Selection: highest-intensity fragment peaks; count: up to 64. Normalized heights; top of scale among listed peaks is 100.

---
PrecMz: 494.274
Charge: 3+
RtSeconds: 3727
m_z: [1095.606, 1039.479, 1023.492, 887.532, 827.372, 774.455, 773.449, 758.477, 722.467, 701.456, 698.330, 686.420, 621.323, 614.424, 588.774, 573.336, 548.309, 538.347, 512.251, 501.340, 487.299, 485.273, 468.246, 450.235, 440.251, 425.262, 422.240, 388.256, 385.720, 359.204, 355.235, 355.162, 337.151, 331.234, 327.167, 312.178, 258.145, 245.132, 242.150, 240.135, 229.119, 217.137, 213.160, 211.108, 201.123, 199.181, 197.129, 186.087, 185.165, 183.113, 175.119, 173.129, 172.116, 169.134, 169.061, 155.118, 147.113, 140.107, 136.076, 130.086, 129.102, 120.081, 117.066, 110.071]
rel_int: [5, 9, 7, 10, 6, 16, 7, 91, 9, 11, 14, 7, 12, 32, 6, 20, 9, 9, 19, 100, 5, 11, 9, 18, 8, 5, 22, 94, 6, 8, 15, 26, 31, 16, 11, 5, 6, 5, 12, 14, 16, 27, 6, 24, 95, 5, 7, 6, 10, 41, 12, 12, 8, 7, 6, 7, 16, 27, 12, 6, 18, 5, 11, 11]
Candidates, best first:
  GQTVC(cam)NVK(prop)LLHR (40%)
Observed mass: 1479.800 Da
Fragment matches: 175.119 = y1; 312.178 = y2; 425.262 = y3; 538.347 = y4; 722.467 = y5; 1095.606 = y8; 548.309 = y8^2; 186.087 = b2; 169.061 = b2-NH3; 110.071 = H immonium

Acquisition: The study covers Escherichia coli and Homo sapiens. Experimental condition: strain: A549; material: cells; treatment: no fixation; dose: 1 mM labeling reagent; time: 30 min labeling; medium: Ham's F-12K with 10% FBS. Digest: trypsin. Spectra were acquired by HCD fragmentation; the instrument was Orbitrap Eclipse.